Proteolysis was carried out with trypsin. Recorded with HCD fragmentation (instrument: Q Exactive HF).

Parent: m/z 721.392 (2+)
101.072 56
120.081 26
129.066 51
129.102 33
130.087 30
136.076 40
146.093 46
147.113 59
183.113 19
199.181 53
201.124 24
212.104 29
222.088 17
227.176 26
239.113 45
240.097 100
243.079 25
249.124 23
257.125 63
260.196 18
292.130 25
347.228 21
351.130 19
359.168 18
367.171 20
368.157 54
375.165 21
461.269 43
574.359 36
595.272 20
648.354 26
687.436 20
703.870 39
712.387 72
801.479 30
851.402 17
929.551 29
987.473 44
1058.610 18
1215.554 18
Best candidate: QQQQQNLLNSLK 0.99
Modified residues: none
Formula: C60H104N20O21
Calculated monoisotopic mass: 1440.7685 Da
Explained intensity: 65%
Bond coverage: 9 of 11
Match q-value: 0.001
Precursor neutral mass: 1440.769 Da
Residues whose order the peaks leave open: none
Peaks accounted for: y1 (147.11) | y2 (260.20) | y3 (347.23) | y4 (461.27) | y5 (574.36) | y6 (687.44) | y7 (801.48) | y8 (929.55) | b2 (257.13) | y1-18 (129.10) | y1-17 (130.09) | y11-18^2 (648.35) | b2-18 (239.11) | b2-17 (240.10) | b3-18 (367.17) | b3-17 (368.16) | b7-17 (851.40) | a1 (101.07) | p-18^2 (712.39) | int(SL-18) (183.11) | int(LL-28) (199.18) | int(SL) (201.12) | int(LL) (227.18)